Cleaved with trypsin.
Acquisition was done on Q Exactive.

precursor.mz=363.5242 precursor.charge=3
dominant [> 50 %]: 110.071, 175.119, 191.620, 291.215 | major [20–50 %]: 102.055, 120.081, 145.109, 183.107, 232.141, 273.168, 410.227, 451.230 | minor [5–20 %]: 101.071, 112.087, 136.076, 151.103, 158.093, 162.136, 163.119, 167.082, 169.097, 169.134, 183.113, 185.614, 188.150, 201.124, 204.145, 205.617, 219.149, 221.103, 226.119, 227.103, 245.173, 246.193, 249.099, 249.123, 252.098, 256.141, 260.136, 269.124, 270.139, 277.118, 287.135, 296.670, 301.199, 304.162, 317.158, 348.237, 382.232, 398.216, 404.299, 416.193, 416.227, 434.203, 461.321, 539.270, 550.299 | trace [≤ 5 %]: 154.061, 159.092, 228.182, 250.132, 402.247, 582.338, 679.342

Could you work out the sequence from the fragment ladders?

Precursor at m/z 363.5242 and 3+, hence neutral mass 1087.551 Da.

Series: y; read from: C-terminus; start: water plus a proton (19.018):
y1 175.119: +156.101 = R
y2 304.162: +129.043 = E
y3 451.230: +147.068 = F
y4 550.299: +99.069 = V
y5 679.342: +129.043 = E
The last y ion falls 409.22 short of MH+, which corresponds to perhaps H + Q, after taking off the terminal +144.10 (order unknown)

Beginning at a proton (1.007), read the b ions from the N-terminus:
b1 273.168: +272.161 = Q with the terminal +144.10
b2 410.227: +137.059 = H
b3 539.270: +129.043 = E

This spectrum was matched to [+144.1021]-QHEVFER, which has a computed mass of 1087.553 Da.

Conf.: high
Peak labels:
m/z 101.071: Imm-Q
m/z 102.055: Imm-E
m/z 110.071: Imm-H
m/z 112.087: Imm-R-NH3
m/z 120.081: Imm-F
m/z 145.109: intact tag
m/z 158.093: y(1)-NH3
m/z 175.119: y(1)
m/z 205.617: b(2)²⁺
m/z 226.119: y(3)²⁺
m/z 245.173: a(1)
m/z 270.139: b(3)²⁺
m/z 273.168: b(1)
m/z 287.135: y(2)-NH3
m/z 304.162: y(2)
m/z 382.232: a(2)
m/z 410.227: b(2)
m/z 434.203: y(3)-NH3
m/z 451.230: y(3)
m/z 539.270: b(3)
m/z 550.299: y(4)
m/z 679.342: y(5)